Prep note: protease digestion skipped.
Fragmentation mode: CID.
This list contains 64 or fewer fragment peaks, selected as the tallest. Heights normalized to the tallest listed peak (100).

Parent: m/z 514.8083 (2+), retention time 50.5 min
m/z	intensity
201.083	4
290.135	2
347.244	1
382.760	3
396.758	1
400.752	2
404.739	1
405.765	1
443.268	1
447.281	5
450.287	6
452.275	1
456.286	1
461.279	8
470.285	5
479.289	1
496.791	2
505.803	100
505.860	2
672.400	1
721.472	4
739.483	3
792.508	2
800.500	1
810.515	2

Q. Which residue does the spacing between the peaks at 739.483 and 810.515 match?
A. Gap of 71.032 observed, consistent with residue mass 71.037 for alanine (A).

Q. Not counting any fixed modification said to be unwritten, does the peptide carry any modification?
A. Nope.

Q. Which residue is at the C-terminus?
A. Alanine (A).

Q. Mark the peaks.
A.
- 290.135: y(3)
- 672.400: y(6)
- 800.500: y(7)
- 400.752: y(7)++
- 450.287: y(8)++
- 739.483: b(6)
- 810.515: b(7)
- 405.765: b(7)++
- 470.285: b(8)++
- 721.472: b(6)-H2O
- 792.508: b(7)-H2O
- 396.758: b(7)-H2O++
- 461.279: b(8)-H2O++
- 505.803: precursor-H2O++

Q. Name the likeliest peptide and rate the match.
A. EVKRLIAEA (99%)

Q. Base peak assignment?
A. Assignment for m/z 505.803: precursor-H2O++, i.e. the whole peptide after loss of water.